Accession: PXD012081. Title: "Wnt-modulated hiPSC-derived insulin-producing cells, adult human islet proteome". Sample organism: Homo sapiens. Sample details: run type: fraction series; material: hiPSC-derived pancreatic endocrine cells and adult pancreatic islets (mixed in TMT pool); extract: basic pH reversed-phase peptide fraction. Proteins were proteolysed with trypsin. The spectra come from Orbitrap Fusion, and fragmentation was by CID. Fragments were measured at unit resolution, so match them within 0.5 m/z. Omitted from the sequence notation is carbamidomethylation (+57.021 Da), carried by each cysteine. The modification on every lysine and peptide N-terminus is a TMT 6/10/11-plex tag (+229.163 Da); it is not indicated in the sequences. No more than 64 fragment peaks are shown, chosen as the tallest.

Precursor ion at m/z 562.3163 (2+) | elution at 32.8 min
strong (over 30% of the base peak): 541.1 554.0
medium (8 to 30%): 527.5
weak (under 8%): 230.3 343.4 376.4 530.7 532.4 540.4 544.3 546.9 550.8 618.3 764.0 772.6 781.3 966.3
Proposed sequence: IHPGM[Oxidation]APR
Match probability: 0.75
Observed mass: 1122.618 Da
Matched peaks: nothing assigned